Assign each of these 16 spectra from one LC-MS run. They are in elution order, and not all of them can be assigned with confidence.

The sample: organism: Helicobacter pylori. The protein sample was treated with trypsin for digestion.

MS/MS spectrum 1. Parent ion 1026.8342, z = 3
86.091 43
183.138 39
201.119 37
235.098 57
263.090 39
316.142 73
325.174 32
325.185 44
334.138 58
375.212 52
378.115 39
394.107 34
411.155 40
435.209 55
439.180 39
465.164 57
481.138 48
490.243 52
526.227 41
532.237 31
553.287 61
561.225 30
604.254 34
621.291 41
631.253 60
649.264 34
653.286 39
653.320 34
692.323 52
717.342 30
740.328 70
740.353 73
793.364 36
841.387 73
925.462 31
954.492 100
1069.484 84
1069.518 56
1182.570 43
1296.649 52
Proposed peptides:
#1 LSDFDAIASNHVSITPLNLDLTSYDDLK selected as M+1: 0.80
#2 LSDFDAIASN(deam)HVSITPLNLDLTSYDDLK: 0.05
The 1 Da shift has two readings: isotope or deamidation.
Fragment matches under the best match: 465.164 [int. SDFD]; 490.243 [y4]; 653.320 [y5]; 740.353 [y6]; 841.387 [y7]; 954.492 [y8]; 1069.518 [y9]; 1182.570 [y10]; 1296.649 [y11]

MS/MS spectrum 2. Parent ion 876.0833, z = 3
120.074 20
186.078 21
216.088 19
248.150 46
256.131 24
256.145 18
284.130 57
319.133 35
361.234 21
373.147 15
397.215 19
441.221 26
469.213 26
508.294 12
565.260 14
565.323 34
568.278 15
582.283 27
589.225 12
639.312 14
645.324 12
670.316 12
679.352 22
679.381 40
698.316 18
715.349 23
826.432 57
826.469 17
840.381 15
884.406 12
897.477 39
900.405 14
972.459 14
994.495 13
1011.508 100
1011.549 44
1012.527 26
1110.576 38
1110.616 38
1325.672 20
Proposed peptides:
#1 ANPWLGNFAAGNSSQVNAFNGFITK selected as M+1: 0.50
#2 ANPWLGN(deam)FAAGNSSQVNAFNGFITK: 0.30
#3 ANPWLGNFAAGN(deam)SSQVNAFNGFITK: 0.10
Fragment matches under the best match: 319.133 [int. GNF]; 361.234 [y3]; 397.215 [int. PWL]; 441.221 [a4]; 469.213 [b4]; 565.260 [b5-NH3]; 565.323 [y5]; 568.278 [int. PWLGN]; 582.283 [b5]; 639.312 [b6]; 715.349 [int. PWLGNF]; 826.432 [y7]; 897.477 [y8]; 900.405 [b8]; 994.495 [y9-NH3]; 1011.508 [y9]; 1110.576 [y10]; 1325.672 [y12]

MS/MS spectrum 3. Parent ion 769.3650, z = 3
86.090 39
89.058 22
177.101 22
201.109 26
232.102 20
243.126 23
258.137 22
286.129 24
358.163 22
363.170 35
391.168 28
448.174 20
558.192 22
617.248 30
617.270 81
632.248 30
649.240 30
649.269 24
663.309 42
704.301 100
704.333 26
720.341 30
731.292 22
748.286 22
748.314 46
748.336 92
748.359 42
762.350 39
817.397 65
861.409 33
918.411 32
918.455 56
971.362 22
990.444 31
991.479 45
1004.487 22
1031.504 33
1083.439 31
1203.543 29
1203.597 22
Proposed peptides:
#1 (cam)-FWGSNVIEIGDLTISPDEEK: 0.40
Fragment matches: 177.101 [a1]; 391.168 [b2]; 617.270 [y5]; 632.248 [b5-NH3]; 649.269 [b5]; 704.301 [y6]; 720.341 [a6]; 748.336 [b6]; 817.397 [y7]; 861.409 [b7]; 918.455 [y8]; 990.444 [b8]; 1031.504 [y9]; 1203.597 [y11]

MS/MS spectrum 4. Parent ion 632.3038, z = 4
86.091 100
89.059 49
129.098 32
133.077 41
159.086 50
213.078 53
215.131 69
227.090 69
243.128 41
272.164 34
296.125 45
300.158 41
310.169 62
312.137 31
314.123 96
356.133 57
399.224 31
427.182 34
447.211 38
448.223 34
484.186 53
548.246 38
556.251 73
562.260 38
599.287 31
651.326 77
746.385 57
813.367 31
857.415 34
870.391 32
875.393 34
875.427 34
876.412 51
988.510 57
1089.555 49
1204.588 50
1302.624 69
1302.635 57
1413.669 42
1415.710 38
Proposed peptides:
#1 ELSPEEQWLLPDTIEAIN(deam)HYK: 0.45
Fragment matches: 300.158 [int. AIN(deam)]; 556.251 [b5]; 562.260 [y4]; 651.326 [y11++]; 746.385 [y6]; 813.367 [b7]; 857.415 [y7-H2O]; 875.427 [y7]; 988.510 [y8]; 1089.555 [y9]; 1204.588 [y10]

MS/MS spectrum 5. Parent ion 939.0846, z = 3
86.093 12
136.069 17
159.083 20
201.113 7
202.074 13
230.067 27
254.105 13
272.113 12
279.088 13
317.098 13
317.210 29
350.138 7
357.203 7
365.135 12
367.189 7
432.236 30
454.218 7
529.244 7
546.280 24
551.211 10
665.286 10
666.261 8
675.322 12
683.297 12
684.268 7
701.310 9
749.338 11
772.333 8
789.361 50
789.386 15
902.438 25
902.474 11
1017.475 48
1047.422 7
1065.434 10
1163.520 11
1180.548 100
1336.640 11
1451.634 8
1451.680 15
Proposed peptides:
#1 DNSPSSISNYWLDGVYDINENN(deam)GIK: 0.85
Precursor mass error: -10.7 ppm; Cleavages seen: 10 of 24
Fragment matches: 546.280 [y5]; 675.322 [y6]; 683.297 [b7-H2O]; 701.310 [b7]; 772.333 [y7-NH3]; 789.386 [y7]; 902.474 [y8]; 1017.475 [y9]; 1047.422 [b10-H2O]; 1065.434 [b10]; 1163.520 [y10-NH3]; 1180.548 [y10]; 1336.640 [y12]; 1451.680 [y13]

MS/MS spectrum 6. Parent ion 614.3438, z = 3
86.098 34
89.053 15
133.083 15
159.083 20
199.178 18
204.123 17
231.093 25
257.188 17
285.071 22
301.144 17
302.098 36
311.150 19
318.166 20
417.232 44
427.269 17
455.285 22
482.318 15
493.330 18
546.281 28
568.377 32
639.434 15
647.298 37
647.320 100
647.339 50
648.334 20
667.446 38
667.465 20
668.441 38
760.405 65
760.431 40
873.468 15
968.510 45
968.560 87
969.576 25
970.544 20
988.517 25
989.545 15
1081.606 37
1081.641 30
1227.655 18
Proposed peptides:
#1 K(cam)VGILVWDLITEVNGK: 0.25
#2 (cam)-KVGILVWDLITEVNGK: 0.10
The doubt is over which residue is modified.
Fragment matches under the best match: 86.098 [imm. L/I]; 427.269 [b7++]; 546.281 [y5]; 568.377 [b5]; 647.339 [y6]; 667.446 [b6]; 760.431 [y7]; 968.560 [b8]; 988.517 [y9]; 1081.641 [b9]

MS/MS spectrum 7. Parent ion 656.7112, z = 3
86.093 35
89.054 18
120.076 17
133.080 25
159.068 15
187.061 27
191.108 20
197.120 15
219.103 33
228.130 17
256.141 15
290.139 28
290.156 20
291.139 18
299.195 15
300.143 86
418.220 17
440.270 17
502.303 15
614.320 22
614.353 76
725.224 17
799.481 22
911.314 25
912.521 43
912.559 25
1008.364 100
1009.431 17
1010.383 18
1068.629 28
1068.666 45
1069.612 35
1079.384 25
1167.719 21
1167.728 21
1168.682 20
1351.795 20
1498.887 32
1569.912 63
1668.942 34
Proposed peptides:
#1 DALVAFALVGVLK(cam)PVVGDK: 0.40
Fragment matches: 614.353 [y6]; 799.481 [y7]; 912.559 [y8]; 1068.629 [y10]; 1167.719 [y11]; 1498.887 [y14]; 1569.912 [y15]

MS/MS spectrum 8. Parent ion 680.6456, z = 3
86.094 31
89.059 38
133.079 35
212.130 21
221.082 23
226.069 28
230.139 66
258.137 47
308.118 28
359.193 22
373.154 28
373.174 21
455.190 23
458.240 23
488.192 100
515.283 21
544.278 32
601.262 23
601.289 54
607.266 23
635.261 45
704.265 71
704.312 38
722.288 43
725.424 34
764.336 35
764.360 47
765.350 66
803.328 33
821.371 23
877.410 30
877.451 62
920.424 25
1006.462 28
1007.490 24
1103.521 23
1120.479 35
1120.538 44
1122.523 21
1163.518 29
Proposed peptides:
#1 (cam)-SLDDFSVVNEIYGSYFK: 0.75
Fragment matches: 86.094 [imm. L/I]; 373.174 [b3]; 455.190 [int. GSYF]; 488.192 [b4]; 544.278 [y4]; 601.289 [y5]; 635.261 [b5]; 722.288 [b6]; 764.360 [y6]; 821.371 [b7]; 877.451 [y7]; 920.424 [b8]; 1103.521 [y9-NH3]; 1120.538 [y9]; 1163.518 [b10]

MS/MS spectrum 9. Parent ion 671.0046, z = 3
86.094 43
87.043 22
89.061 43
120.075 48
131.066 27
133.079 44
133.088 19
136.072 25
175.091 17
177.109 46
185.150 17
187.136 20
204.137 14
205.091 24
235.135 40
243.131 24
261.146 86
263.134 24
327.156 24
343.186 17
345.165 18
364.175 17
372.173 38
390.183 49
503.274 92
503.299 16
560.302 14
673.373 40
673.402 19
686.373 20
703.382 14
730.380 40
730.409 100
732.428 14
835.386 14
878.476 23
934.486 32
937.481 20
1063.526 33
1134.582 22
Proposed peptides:
#1 YVTLQETLEGFGGILEGK(cam): 0.25
#2 YVTLQETLEGFGGILE(cam)GK: 0.15
The doubt is over which residue is modified.
Fragment matches under the best match: 86.094 [imm. L/I]; 136.072 [imm. Y]; 204.137 [y1]; 243.131 [y4-H2O++]; 263.134 [b2]; 364.175 [b3]; 503.274 [y4]; 673.373 [y6]; 730.409 [y7]; 934.486 [y9]; 1063.526 [y10]

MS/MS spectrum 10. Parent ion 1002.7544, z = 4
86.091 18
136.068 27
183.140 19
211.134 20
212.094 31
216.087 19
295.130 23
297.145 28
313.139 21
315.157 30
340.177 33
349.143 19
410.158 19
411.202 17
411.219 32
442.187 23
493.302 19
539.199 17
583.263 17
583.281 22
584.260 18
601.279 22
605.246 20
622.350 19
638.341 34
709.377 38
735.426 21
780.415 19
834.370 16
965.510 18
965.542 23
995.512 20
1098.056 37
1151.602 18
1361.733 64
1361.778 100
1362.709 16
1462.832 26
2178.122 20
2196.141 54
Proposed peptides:
#1 NSINTAPLEALNAYLLDPN(deam)TEYQTPLKSAEIEAFKK: 0.40
#2 NSINTAPLEALNAYLLDPNTEYQ(deam)TPLKSAEIEAFKK: 0.10
#3 NSINTAPLEALNAYLLDPNTEYQTPLKSAEIEAFKK selected as M+1: 0.05
The 1 Da shift has two readings: isotope or deamidation.
Fragment matches under the best match: 411.202 [b4-H2O]; 583.281 [b6-H2O]; 584.260 [b6-NH3]; 622.350 [y5]; 735.426 [y6]; 1098.056 [y19++]; 2178.122 [y19-NH3]

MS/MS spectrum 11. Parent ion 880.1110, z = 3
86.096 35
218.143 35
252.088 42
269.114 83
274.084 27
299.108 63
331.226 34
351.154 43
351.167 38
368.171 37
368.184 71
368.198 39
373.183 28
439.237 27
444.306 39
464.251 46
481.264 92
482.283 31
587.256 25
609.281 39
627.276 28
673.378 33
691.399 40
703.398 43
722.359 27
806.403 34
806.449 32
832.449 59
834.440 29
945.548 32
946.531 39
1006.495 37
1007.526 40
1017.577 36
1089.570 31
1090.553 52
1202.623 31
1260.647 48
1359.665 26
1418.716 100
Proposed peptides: unidentified

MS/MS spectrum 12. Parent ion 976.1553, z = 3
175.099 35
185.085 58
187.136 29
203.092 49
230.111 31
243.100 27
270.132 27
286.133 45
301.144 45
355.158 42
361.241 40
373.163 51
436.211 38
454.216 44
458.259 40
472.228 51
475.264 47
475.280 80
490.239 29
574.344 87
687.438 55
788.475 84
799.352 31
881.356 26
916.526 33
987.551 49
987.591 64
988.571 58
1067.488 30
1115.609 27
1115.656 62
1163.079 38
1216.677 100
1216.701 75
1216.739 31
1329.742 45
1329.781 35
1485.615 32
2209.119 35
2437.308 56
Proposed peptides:
#1 TTTSVIDTTNDAQNLLTQAQTIVNTLK with a sodium ion in place of a proton (+21.982 Da); the site is not settled: 0.40
Fragment matches: 361.241 [y3]; 458.259 [y4-NH3]; 475.280 [y4]; 687.438 [y6]; 788.475 [y7]; 987.591 [y9]; 1115.656 [y10]; 1216.701 [y11]; 1329.781 [y12]; 2209.119 [y20]

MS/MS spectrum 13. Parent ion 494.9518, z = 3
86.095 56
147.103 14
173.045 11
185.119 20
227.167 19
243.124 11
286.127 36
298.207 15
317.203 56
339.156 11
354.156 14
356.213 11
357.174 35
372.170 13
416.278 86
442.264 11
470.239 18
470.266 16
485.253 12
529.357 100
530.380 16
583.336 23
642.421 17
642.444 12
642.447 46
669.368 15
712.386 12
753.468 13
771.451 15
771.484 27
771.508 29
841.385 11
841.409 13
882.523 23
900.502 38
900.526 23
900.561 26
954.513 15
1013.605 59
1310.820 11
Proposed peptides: no reliable match

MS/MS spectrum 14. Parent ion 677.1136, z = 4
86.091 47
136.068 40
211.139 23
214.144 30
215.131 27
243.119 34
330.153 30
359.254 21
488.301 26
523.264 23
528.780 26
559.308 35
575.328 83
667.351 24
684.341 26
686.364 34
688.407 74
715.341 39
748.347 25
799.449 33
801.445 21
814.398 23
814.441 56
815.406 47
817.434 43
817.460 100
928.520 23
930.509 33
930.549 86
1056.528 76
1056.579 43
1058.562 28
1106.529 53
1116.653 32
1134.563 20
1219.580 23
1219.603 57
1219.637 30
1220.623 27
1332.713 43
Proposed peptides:
#1 (cam)-AISKEEVLEYIGSLSVLELSELVK: 0.15
#2 AISK(cam)EEVLEYIGSLSVLELSELVK: 0.05
#3 AISKE(cam)EVLEYIGSLSVLELSELVK: 0.05
#4 AISKEE(cam)VLEYIGSLSVLELSELVK: 0.05
The doubt is over which residue is modified.
Fragment matches under the best match: 488.301 [y4]; 528.780 [b9++]; 686.364 [b12-H2O++]; 799.449 [y7-H2O]; 814.441 [b7]; 817.460 [y7]; 930.549 [y8]; 1116.653 [y10]; 1219.637 [b10]; 1332.713 [b11]

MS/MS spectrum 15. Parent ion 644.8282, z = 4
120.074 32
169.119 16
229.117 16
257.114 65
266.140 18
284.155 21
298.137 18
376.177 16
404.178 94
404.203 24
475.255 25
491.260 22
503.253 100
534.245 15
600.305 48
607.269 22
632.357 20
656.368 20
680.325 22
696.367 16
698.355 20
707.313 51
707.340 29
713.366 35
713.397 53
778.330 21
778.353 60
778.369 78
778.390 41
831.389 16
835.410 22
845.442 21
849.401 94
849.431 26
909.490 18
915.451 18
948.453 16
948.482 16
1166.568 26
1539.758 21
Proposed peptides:
#1 (cam)-AQFVPLPVSVSVEFAVAATDC(cam)IAK: 0.40
Fragment matches: 491.260 [y4]; 503.253 [b4]; 600.305 [b5]; 696.367 [b6-NH3]; 707.340 [y6]; 713.397 [b6]; 778.369 [y7]; 831.389 [y8-H2O]; 849.401 [y8]; 948.482 [y9]; 1166.568 [y11]

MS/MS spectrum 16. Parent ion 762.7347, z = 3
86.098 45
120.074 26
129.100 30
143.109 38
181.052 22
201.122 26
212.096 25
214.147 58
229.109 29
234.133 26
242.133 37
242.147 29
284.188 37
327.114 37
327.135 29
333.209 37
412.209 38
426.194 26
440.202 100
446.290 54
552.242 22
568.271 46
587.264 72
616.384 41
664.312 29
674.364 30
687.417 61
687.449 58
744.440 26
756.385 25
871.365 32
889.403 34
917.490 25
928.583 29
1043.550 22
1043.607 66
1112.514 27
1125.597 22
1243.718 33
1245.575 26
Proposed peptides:
#1 (cam)-IAPNDLFSQSIDQIAGLLVSK: 0.35
Fragment matches: 86.098 [imm. L/I]; 129.100 [y1-H2O]; 242.147 [b2]; 333.209 [y3]; 446.290 [y4]; 568.271 [b5]; 687.449 [y7]; 917.490 [y17++]; 928.583 [y9]; 1043.607 [y10]; 1112.514 [b10-H2O]; 1243.718 [y12]